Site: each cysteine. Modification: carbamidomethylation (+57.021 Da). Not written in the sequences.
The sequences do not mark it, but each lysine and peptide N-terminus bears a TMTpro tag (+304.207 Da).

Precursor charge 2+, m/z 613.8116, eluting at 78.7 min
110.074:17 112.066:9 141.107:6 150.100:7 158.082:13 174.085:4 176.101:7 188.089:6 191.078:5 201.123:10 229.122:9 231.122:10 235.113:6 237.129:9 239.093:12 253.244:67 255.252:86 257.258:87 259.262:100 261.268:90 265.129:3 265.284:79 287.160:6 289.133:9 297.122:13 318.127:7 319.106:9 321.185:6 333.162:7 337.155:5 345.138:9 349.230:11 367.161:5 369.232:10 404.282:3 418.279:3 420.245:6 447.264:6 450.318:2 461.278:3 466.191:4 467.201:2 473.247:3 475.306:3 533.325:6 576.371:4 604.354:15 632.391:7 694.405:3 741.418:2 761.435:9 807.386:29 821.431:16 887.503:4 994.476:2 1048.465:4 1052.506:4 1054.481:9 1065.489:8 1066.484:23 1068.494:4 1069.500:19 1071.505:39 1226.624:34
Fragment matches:
p: 1226.62
y(6): 807.39
b(4): 761.44
y(2)-17: 318.13
b(3): 632.39
b(2): 533.33
b(1): 420.25
y(3): 466.19
b(6): 1052.51
Candidate: DLVEMCR (prob. 90%)
Modified residues: only the fixed ones | Elemental formula: C44[13C]7H88N12[15N]2O16S2 | Monoisotopic mass: 1225.6120 Da | Explained intensity: 10% | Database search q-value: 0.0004

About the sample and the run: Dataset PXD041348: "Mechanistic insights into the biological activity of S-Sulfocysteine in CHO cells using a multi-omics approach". Taxonomy: Cricetulus griseus. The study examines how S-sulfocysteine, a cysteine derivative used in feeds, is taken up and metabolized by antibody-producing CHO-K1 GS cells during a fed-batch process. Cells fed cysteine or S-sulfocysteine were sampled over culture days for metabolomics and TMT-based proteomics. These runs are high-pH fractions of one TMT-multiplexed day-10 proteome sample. Experimental condition: run type: fraction series; strain: CHO-K1 GS; material: cells; extract: tryptic peptides, high pH reversed-phase fraction; fraction: fraction 1. For digestion, trypsin was used. Acquisition instrument: timsTOF Pro.